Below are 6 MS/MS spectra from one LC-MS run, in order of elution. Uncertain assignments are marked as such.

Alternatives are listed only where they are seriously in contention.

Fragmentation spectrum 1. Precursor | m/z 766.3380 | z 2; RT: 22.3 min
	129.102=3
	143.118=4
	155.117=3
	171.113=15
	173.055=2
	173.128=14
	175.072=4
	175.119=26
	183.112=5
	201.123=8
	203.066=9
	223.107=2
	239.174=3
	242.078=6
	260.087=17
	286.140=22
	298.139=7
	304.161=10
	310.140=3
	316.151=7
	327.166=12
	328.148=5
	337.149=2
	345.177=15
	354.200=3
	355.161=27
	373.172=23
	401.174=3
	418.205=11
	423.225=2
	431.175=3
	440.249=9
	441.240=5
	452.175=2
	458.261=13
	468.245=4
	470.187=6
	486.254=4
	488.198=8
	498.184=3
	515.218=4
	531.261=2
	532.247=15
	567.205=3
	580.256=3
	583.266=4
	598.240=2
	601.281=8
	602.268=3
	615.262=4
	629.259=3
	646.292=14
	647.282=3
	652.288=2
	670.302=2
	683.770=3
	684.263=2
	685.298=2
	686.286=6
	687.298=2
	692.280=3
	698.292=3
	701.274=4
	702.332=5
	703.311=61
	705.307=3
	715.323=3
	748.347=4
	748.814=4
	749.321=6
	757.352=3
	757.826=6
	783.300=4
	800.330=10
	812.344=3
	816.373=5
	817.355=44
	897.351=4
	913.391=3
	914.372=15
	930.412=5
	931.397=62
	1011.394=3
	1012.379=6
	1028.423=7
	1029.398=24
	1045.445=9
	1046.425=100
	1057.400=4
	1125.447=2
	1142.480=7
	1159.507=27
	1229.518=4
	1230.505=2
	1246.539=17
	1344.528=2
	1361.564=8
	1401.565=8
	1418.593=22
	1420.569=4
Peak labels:
* 175.119 = y1 +R
* 304.161 = y2 +Q(deam)
* 418.205 = y3 +N
* 532.247 = y4 +N
* 646.292 = y5 +N
* 703.311 = y6 +G
* 817.355 = y7 +N
* 931.397 = y8 +N
* 1046.425 = y9 +D
* 1159.507 = y10 +L
* 580.256 = y10++
* 1246.539 = y11 +S
* 1361.564 = y12 +D
* 1418.593 = y13 +G
* 171.113 = b2 +IG
* 286.140 = b3 +D
* 373.172 = b4 +S
* 486.254 = b5 +L
* 601.281 = b6 +D
* 715.323 = b7 +N
* 401.174 = y3-NH3
* 515.218 = y4-NH3
* 629.259 = y5-NH3
* 686.286 = y6-NH3
* 800.330 = y7-NH3
* 914.372 = y8-NH3
* 1028.423 = y9-H2O
* 1029.398 = y9-NH3
* 1142.480 = y10-NH3
* 1229.518 = y11-NH3
* 615.262 = y11-NH3++
* 1344.528 = y12-NH3
* 1401.565 = y13-NH3
* 355.161 = b4-H2O
* 468.245 = b5-H2O
* 583.266 = b6-H2O
* 698.292 = b7-NH3
* 812.344 = b8-NH3
* 143.118 = a2
* 345.177 = a4
* 458.261 = a5
* 757.826 = precursor-NH3++
* 173.055 = internal GD
* 173.128 = internal SL-CO
* 175.072 = internal DS-CO
* 183.112 = internal SL-H2O
* 201.123 = internal SL
* 203.066 = internal DS
* 242.078 = internal GDS-H2O
* 260.087 = internal GDS
* 298.139 = internal DSL-H2O
* 316.151 = internal DSL
* 431.175 = internal DSLD
Likeliest peptide: IGDSLDNNGNNNQ(deam)R 99%
Elemental formula: C58H94N22O27; Precursor mass error: -2.9 ppm; Residues the ladder does not order: none

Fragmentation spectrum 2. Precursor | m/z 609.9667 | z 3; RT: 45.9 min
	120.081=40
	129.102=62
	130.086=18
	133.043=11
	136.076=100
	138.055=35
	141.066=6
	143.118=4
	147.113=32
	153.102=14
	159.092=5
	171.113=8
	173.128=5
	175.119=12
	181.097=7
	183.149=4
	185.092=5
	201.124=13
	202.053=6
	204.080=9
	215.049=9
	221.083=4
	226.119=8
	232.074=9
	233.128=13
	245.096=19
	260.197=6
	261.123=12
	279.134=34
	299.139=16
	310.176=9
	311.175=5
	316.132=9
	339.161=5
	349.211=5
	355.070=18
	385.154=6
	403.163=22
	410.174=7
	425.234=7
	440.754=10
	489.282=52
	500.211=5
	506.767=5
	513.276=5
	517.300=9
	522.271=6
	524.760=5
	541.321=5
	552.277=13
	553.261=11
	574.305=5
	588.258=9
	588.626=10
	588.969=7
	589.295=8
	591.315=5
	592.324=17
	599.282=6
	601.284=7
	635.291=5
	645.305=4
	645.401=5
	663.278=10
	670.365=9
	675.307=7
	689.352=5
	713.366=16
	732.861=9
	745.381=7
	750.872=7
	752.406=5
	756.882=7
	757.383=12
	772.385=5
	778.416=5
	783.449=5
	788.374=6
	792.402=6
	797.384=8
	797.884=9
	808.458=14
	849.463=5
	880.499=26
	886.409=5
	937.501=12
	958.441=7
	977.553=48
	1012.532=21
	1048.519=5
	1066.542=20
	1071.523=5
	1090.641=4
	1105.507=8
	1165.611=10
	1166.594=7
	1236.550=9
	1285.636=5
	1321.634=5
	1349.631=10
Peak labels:
* 147.113 = y1 +K
* 260.197 = y2 +L
* 517.300 = y4 +EQ
* 645.401 = y5 +K
* 808.458 = y6 +Y
* 937.501 = y7 +E
* 1066.542 = y8 +E
* 1165.611 = y9 +V
* 713.366 = y11++ +PY
* 756.882 = y12++ +S
* 792.402 = y13++ +A
* 245.096 = b2 +(ac)-AM
* 316.132 = b3 +A
* 403.163 = b4 +S
* 500.211 = b5 +P
* 663.278 = b6 +Y
* 129.102 = y1-H2O
* 130.086 = y1-NH3
* 574.305 = y9-H2O++
* 385.154 = b4-H2O
* 136.076 = imm Y
* 757.383 = y12++ 13C
Likeliest peptide: (ac)-AMASPYVEEYKEQLK 85%
Elemental formula: C82H126N18O27S; Precursor mass error: +1.2 ppm; Residues the ladder does not order: A1-M2, E12-Q13

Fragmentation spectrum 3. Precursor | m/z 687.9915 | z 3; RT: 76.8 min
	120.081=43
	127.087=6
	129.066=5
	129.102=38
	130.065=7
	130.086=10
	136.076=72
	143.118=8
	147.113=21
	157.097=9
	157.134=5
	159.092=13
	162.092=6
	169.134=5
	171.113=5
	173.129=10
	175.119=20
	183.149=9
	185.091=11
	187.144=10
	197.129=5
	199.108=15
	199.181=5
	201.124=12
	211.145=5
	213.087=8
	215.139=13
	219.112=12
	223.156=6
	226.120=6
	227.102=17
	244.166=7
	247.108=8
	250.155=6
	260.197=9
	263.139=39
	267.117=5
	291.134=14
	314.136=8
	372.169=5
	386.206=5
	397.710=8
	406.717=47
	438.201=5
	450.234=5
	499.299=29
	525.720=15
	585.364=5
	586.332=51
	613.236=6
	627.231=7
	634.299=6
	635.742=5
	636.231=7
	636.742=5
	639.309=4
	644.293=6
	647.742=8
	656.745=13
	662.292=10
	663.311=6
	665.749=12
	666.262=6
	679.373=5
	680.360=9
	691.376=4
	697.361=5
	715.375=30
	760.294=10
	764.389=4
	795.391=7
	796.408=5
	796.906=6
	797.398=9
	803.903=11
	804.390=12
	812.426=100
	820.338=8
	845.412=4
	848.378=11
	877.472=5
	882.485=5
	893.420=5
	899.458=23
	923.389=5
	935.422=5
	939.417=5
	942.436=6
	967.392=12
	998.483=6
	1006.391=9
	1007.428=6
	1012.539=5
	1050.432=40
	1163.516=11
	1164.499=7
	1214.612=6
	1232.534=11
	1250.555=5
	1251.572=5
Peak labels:
* 175.119 = y1 +R
* 499.299 = y4 +PQV
* 250.155 = y4++
* 586.332 = y5 +S
* 715.375 = y6 +E
* 812.426 = y7 +P
* 406.717 = y7++
* 899.458 = y8 +S
* 450.234 = y8++
* 1012.539 = y9 +L
* 1214.612 = y11 +SD
* 291.134 = b2 +(+26)-TY
* 438.201 = b3 +F
* 662.292 = b5 +SH
* 848.378 = b6 +W
* 1050.432 = b8 +SD
* 525.720 = b8++
* 1163.516 = b9 +L
* 1250.555 = b10 +S
* 697.361 = y6-H2O
* 795.391 = y7-NH3
* 397.710 = y7-H2O++
* 1232.534 = b10-H2O
* 263.139 = a2
* 634.299 = a5
* 157.097 = internal SP-CO
* 173.129 = internal LS-CO
* 185.091 = internal SP
* 199.108 = internal PE-CO
* 201.124 = internal LS
* 226.120 = internal PQ
* 227.102 = internal PE
* 314.136 = internal SPE
* 372.169 = internal FSH
* 120.081 = imm F
* 136.076 = imm Y
* 159.092 = imm W
Likeliest peptide: (+26)-TYFSHWSDLSPESPQVR 70%

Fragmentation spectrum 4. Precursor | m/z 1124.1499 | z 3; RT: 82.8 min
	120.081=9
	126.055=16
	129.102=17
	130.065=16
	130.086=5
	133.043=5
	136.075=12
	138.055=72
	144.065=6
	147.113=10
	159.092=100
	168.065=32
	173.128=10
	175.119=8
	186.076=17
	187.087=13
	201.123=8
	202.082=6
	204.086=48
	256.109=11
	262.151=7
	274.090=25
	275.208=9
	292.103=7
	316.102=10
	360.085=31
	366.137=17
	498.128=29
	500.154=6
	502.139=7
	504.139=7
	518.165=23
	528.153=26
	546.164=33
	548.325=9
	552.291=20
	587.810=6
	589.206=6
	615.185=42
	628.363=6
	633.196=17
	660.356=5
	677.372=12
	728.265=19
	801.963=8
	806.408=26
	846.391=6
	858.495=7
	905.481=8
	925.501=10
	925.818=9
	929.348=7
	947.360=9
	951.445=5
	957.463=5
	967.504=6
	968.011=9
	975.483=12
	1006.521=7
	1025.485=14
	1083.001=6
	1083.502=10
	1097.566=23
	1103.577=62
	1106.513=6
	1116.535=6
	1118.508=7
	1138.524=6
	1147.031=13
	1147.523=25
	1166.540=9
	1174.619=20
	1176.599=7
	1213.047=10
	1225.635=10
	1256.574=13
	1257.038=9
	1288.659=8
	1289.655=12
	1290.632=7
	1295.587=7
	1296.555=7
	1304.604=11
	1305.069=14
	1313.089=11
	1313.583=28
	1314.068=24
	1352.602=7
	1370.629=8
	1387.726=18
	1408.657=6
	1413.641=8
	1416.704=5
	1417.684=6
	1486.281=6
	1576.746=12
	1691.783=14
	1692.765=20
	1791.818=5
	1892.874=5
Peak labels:
* 147.113 = y1 +K
* 275.208 = y2 +K
* 548.325 = y4 +C(cam)L
* 677.372 = y5 +E
* 806.408 = y6 +E
* 905.481 = y7 +V
* 1006.521 = y8 +T
* 1103.577 = y9 +P
* 552.291 = y9++
* 1174.619 = y10 +A
* 587.810 = y10++
* 1288.659 = y11 +N
* 1416.704 = y12 +Q
* 1576.746 = y13 +C(cam)
* 1691.783 = y14 +D
* 846.391 = y14++
* 1025.485 = y18++
* 1083.001 = y19++ +D
* 1118.508 = y20++ +A
* 1147.031 = y21++ +G
* 1313.089 = y24++ +NSM
* 360.085 = b3 +C(pyrocam)DT
* 546.164 = b4 +W
* 633.196 = b5 +S
* 947.360 = b8 +INS
* 129.102 = y1-H2O
* 130.086 = y1-NH3
* 1138.524 = y21-NH3++
* 528.153 = b4-H2O
* 615.185 = b5-H2O
* 728.265 = b6-H2O
* 929.348 = b8-H2O
* 173.128 = internal SI-CO
* 201.123 = internal SI
* 202.082 = internal NS
* 518.165 = internal DC(cam)QN
* 133.043 = imm C(cam)
* 159.092 = imm W
* 1083.502 = y19++ 13C
* 1289.655 = y11 13C
* 1313.583 = y24++ 13C
Likeliest peptide: C(pyrocam)DTWSINSMGADGTTVDC(cam)QNAPTVEEC(cam)LKK 70%

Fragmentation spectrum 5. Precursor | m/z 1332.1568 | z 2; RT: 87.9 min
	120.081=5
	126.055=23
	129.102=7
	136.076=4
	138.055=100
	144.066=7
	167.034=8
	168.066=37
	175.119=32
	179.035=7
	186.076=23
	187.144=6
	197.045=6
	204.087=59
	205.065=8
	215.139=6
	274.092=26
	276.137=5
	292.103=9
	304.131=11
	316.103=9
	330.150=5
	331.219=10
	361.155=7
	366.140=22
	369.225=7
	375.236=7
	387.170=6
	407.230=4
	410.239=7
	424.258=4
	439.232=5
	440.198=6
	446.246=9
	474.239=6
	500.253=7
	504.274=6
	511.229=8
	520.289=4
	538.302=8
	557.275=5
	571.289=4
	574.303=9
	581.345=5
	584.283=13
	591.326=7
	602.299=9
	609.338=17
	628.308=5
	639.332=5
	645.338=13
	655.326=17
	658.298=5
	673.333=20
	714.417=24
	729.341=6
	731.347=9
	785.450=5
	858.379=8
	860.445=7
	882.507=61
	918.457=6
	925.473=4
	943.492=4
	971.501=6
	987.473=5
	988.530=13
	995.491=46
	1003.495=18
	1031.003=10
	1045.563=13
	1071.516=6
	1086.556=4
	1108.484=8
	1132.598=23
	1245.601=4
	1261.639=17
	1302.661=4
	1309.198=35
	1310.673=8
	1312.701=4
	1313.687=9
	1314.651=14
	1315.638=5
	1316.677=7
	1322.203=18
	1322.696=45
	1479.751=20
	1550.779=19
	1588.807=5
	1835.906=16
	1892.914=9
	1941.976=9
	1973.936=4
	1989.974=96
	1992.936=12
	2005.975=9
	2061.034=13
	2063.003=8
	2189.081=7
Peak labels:
* 175.119 = y1 +R
* 375.236 = y3 +TV
* 504.274 = y4 +E
* 714.417 = y6 +PI
* 785.450 = y7 +A
* 882.507 = y8 +P
* 1045.563 = y9 +Y
* 1132.598 = y10 +S
* 1261.639 = y11 +E
* 1479.751 = y13 +FA
* 1550.779 = y14 +A
* 1835.906 = y17 +PGM
* 918.457 = y17++
* 1892.914 = y18 +G
* 1989.974 = y19 +P
* 995.491 = y19++
* 2061.034 = y20 +A
* 1031.003 = y20++
* 2189.081 = y22 +GA
* 205.065 = b2 +M(ox)G
* 304.131 = b3 +V
* 361.155 = b4 +G
* 474.239 = b5 +L
* 602.299 = b7 +GA
* 673.333 = b8 +A
* 1314.651 = y12-H2O
* 1315.638 = y12-NH3
* 410.239 = b5-CH4SO
* 538.302 = b7-CH4SO
* 584.283 = b7-H2O
* 609.338 = b8-CH4SO
* 655.326 = b8-H2O
* 276.137 = a3
* 446.246 = a5
* 574.303 = a7
* 645.338 = a8
* 440.198 = internal PGPGM
* 120.081 = imm F
* 136.076 = imm Y
Likeliest peptide: M(ox)GVGLGAAPGPGMAFAESYPAPIETVR isolated at M+1 99%
Elemental formula: C118H184N30O36S2; Residues the ladder does not order: M1-G2, G6-A7, P11-M13, F15-A16, P22-I23, T25-V26

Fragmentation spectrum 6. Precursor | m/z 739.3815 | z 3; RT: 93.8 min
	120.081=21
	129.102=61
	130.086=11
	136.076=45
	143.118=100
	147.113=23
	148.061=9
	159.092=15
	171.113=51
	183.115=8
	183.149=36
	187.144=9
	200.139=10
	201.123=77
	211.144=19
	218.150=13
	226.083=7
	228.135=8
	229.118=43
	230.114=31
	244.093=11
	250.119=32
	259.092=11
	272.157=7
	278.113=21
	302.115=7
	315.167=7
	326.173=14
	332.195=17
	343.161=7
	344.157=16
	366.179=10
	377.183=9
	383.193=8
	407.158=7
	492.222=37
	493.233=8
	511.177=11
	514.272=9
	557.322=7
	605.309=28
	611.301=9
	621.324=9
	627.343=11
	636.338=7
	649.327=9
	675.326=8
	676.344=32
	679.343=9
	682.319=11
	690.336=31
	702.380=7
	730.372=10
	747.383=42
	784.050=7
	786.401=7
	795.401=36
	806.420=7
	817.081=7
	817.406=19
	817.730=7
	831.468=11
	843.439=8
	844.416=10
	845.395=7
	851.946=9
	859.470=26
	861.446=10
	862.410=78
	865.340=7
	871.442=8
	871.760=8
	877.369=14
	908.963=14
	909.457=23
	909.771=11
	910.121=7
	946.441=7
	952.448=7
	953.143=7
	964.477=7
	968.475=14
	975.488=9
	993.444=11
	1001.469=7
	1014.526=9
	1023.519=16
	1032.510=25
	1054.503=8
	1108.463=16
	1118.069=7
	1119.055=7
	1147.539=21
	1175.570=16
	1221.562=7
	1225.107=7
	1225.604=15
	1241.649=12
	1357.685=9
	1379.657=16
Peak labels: no ion series assigned
Likeliest peptide: no peptide assigned

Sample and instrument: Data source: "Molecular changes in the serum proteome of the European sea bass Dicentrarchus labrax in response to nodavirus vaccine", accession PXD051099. The sample comes from Dicentrarchus labrax. Experimental condition: material: blood serum. Enzyme used for proteolysis: trypsin. Instrument of acquisition: Orbitrap Exploris 480.